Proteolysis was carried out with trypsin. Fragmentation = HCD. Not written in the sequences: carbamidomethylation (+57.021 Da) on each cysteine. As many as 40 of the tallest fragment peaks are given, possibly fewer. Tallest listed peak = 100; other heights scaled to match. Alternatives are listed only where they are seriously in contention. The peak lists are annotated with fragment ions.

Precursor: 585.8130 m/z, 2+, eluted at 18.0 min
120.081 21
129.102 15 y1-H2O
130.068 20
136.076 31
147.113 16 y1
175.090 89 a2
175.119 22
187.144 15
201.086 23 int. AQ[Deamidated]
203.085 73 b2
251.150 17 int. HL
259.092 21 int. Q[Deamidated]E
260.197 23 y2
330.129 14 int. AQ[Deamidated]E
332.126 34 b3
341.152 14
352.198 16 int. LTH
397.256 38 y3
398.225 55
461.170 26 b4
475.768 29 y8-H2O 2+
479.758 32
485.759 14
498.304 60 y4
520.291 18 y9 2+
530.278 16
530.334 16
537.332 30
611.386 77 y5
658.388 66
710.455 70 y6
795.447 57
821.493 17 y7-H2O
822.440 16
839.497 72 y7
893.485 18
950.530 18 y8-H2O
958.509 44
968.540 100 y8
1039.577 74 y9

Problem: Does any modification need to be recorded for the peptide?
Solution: Yes, this peptide carries deamidation on Q3.

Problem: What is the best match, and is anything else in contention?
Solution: MAQ[Deamidated]EVLTHLK (confidence 0.99)

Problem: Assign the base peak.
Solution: At m/z 968.540 the ion is y8, which denotes the last 8 residues (QEVLTHLK), charge 1+.

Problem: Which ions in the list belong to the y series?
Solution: y1, y2, y3, y4, y5, y6, y7, y8 and y9.